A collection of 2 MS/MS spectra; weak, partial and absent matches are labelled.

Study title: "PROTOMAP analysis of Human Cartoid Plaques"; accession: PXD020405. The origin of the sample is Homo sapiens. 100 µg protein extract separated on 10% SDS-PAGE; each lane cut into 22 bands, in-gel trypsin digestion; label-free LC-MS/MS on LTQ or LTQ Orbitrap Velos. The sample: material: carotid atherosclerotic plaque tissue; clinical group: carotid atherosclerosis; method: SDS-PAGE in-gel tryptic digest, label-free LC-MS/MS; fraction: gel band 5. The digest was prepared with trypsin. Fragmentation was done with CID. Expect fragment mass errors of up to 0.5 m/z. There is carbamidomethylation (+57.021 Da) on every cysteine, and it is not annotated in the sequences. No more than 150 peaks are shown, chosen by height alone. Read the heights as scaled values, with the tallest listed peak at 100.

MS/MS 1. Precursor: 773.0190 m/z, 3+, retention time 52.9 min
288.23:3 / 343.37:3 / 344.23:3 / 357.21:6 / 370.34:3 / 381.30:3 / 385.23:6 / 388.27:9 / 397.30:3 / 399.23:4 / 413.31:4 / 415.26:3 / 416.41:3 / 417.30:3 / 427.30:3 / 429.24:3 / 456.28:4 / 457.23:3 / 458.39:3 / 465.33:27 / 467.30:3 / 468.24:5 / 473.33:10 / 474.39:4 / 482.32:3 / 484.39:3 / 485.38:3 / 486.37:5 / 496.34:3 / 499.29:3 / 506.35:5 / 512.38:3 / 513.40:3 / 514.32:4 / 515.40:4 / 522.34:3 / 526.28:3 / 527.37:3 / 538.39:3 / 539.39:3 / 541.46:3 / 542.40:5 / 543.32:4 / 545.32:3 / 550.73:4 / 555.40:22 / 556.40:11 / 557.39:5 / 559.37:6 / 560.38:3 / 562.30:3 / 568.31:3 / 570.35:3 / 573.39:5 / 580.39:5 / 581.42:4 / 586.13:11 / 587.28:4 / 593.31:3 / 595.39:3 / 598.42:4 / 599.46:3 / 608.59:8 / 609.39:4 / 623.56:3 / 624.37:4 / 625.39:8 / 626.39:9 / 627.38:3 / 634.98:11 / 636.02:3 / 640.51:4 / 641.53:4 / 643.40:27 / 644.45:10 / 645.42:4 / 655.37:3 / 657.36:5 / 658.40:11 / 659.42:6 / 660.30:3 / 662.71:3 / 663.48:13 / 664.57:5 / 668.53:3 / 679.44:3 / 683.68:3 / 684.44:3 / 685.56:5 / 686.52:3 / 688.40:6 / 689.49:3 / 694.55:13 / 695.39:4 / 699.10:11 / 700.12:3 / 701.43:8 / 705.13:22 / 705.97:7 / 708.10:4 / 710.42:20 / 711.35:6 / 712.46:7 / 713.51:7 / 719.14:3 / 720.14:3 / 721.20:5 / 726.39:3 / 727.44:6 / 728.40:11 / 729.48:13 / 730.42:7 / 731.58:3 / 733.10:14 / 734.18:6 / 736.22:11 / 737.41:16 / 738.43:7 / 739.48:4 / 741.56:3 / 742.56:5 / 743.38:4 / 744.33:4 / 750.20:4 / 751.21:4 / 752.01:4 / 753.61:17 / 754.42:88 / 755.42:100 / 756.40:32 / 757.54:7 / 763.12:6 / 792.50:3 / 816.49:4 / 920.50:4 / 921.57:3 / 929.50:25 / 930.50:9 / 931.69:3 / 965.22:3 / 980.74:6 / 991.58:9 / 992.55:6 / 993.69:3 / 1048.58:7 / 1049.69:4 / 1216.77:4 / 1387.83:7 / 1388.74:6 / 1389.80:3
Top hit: unknown

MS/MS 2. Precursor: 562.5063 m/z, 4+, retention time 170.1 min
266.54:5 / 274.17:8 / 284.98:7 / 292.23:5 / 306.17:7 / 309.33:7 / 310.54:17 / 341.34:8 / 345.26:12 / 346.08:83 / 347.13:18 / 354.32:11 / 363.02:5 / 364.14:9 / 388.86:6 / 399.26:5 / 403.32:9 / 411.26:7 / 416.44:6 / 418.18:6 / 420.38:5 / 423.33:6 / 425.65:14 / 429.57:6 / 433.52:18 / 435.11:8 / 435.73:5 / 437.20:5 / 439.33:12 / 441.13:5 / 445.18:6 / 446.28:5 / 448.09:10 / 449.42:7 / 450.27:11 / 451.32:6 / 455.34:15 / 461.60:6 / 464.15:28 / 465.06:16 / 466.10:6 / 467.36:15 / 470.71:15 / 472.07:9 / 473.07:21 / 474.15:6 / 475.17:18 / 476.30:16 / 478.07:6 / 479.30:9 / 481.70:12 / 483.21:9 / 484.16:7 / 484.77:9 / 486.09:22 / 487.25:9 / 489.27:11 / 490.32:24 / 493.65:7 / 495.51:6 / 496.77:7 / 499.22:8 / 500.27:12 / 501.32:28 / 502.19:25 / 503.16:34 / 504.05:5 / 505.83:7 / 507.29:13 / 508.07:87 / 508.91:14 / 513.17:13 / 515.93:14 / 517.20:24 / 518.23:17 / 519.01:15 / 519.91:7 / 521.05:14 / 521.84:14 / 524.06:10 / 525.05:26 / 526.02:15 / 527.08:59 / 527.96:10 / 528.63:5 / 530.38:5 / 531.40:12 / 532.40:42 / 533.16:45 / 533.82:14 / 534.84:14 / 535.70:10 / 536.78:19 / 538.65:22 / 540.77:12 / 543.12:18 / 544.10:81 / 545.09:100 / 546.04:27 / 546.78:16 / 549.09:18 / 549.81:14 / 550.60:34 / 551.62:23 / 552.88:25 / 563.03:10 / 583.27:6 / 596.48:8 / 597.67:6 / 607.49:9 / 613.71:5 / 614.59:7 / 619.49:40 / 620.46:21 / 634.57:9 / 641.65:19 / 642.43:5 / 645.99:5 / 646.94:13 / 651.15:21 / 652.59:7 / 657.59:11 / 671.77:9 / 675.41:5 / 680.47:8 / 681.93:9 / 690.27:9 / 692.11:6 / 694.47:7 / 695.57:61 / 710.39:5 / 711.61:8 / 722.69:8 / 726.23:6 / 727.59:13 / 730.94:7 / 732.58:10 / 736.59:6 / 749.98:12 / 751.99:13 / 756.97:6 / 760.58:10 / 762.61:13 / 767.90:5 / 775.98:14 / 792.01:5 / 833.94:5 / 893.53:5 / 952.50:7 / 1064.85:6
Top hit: no reliable match